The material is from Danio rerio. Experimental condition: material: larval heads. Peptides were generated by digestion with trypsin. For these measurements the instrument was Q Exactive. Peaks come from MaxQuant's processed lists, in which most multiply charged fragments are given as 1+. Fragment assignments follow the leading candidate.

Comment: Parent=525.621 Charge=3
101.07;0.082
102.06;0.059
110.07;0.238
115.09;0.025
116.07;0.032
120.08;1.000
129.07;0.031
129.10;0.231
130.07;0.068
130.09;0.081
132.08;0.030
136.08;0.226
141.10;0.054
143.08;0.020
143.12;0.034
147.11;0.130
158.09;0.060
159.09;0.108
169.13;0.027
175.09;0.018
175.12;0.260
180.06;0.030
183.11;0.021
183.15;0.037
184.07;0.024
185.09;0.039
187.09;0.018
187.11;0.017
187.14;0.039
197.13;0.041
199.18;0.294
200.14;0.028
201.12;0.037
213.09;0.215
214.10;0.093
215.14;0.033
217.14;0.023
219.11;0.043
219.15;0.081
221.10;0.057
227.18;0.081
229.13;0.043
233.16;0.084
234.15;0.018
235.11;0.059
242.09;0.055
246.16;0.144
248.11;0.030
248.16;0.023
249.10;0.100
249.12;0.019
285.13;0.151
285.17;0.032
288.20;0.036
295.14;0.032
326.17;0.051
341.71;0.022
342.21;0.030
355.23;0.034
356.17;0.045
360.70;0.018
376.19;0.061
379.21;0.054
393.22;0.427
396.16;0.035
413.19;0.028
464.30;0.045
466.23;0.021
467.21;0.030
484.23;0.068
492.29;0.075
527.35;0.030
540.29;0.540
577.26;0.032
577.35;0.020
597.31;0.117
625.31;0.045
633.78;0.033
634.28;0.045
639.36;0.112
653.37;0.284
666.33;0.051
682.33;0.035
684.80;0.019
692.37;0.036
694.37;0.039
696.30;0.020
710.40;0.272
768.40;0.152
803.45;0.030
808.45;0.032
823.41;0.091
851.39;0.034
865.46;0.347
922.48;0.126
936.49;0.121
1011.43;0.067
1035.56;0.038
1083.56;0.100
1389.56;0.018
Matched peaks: 175.12 (y_1 +R); 246.16 (y_2 +A); 393.22 (y_3 +F); 540.29 (y_4 +F); 653.37 (y_5 +L); 768.40 (y_6 +D); 865.46 (y_7 +P); 936.49 (y_8 +A); 1083.56 (y_9 +F); 227.18 (b_2 +II); 355.23 (b_3 +Q); 492.29 (b_4 +H); 639.36 (b_5 +F); 710.40 (b_6 +A); 922.48 (b_8 +PD); 1035.56 (b_9 +L); 158.09 (y_1-NH3); 229.13 (y_2-NH3); 376.19 (y_3-NH3); 666.33 (y_11-NH3^2); 199.18 (a_2); 464.30 (a_4); 185.09 (int(PD-CO)); 213.09 (int(PD)); 219.11 (int(FA)); 285.13 (int(HF)); 295.14 (int(FF)); 326.17 (int(PDL)); 356.17 (int(HFA)); 379.21 (int(IQH)); 413.19 (int(QHF)); 101.07 (imm(Q)); 110.07 (imm(H)); 120.08 (imm(F))
Peptide: IIQHFAPDLFFAR - 99%
Modifications: none | Theoretical neutral mass: 1573.8405 Da | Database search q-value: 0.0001 | Precursor neutral mass: 1573.841 Da | Order not shown by the fragments: none